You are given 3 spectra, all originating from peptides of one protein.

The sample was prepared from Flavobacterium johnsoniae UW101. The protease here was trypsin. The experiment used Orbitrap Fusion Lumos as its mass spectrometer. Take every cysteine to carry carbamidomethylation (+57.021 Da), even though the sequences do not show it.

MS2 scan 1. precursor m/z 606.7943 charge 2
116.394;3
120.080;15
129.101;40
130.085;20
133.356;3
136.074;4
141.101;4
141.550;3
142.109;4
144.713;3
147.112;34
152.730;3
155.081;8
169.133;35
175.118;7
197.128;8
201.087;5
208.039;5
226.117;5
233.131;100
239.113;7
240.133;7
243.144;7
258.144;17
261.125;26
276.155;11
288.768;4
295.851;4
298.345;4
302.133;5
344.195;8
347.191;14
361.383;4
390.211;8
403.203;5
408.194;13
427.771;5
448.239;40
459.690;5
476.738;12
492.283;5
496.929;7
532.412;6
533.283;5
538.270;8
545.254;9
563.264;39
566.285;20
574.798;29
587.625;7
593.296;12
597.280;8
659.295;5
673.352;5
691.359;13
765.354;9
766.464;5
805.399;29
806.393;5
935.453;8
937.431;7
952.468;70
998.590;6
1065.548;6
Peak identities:
* 147.11 = y1+ +K
* 276.16 = y2+ +E
* 347.19 = y3+ +A
* 448.24 = y4+ +T
* 563.26 = y5+ +D
* 691.36 = y6+ +K
* 805.40 = y7+ +N
* 403.20 = y7++
* 952.47 = y8+ +F
* 476.74 = y8++
* 1065.55 = y9+ +I
* 533.28 = y9++
* 261.13 = b2+ +M[Oxidation]I
* 408.19 = b3+ +F
* 765.35 = b6+ +NKD
* 937.43 = b8+ +TA
* 129.10 = y1-H2O+
* 130.09 = y1-NH3+
* 258.14 = y2-H2O+
* 545.25 = y5-H2O+
* 673.35 = y6-H2O+
* 197.13 = b2-CH4SO+
* 344.20 = b3-CH4SO+
* 233.13 = a2+
* 574.80 = parent-CH4SO++
* 201.09 = internal AE
* 243.14 = internal NK
* 302.13 = internal TAE
* 390.21 = internal FNK
* 120.08 = immonium F
Putative peptide: M[Oxidation]IFNKDTAEK (confidence 99%)

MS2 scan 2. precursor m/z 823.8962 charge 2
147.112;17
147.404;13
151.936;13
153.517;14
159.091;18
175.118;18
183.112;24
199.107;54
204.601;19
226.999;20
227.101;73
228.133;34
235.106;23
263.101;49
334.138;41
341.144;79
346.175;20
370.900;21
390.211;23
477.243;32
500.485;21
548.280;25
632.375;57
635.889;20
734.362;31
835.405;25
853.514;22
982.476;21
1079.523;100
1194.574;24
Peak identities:
* 147.11 = y1+ +K
* 390.21 = y3+ +GW
* 477.24 = y4+ +S
* 548.28 = y5+ +A
* 734.36 = y6+ +W
* 835.41 = y7+ +T
* 982.48 = y8+ +F
* 1079.52 = y9+ +P
* 228.13 = b2+ +LN
* 341.14 = internal NPE
* 346.18 = internal PFT
* 159.09 = immonium W
Putative peptide: LNPENPFTWASGWK (confidence 99%)

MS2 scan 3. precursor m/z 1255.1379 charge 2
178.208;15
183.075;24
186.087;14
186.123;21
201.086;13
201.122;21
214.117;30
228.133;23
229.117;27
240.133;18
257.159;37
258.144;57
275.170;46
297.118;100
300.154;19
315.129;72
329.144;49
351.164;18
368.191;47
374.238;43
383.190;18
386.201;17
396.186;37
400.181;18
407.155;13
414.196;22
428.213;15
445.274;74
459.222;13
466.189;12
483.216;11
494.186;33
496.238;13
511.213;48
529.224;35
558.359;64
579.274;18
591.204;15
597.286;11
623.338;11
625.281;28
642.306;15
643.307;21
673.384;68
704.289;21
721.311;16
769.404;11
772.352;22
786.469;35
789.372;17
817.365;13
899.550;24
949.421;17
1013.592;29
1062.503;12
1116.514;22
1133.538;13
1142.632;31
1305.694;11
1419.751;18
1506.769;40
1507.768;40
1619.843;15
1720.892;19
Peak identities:
* 275.17 = y2+ +QK
* 374.24 = y3+ +V
* 445.27 = y4+ +A
* 558.36 = y5+ +L
* 673.38 = y6+ +D
* 786.47 = y7+ +L
* 899.55 = y8+ +L
* 1013.59 = y9+ +N
* 1142.63 = y10+ +E
* 1305.69 = y11+ +Y
* 1419.75 = y12+ +N
* 1506.77 = y13+ +S
* 1619.84 = y14+ +L
* 1720.89 = y15+ +T
* 201.09 = b2+ +EA
* 315.13 = b3+ +N
* 414.20 = b4+ +V
* 529.22 = b5+ +D
* 642.31 = b6+ +L
* 789.37 = b7+ +F
* 257.16 = y2-H2O+
* 258.14 = y2-NH3+
* 183.08 = b2-H2O+
* 297.12 = b3-H2O+
* 396.19 = b4-H2O+
* 511.21 = b5-H2O+
* 625.28 = b6-NH3+
* 772.35 = b7-NH3+
* 386.20 = a4+
* 186.09 = internal AN
* 186.12 = internal NV-CO
* 201.12 = internal LS
* 214.12 = internal NV
* 228.13 = internal NL
* 229.12 = internal DL
* 300.15 = internal DLA
* 329.14 = internal NVD
* 400.18 = internal ANVD
* 407.16 = internal NYE
* 494.19 = internal SNYE
* 1507.77 = y13+ iso1
Putative peptide: EANVDLFTLSNYENLLDLAVQK (confidence 99%)

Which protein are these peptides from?
Orotate phosphoribosyltransferase (pyrE, A5FGN8).

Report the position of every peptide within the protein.
MIFNKDTAEK (1-10), LNPENPFTWASGWK (23-36), EANVDLFTLSNYENLLDLAVQK (169-190).

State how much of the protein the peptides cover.
21% of the sequence (46 out of 214 residues).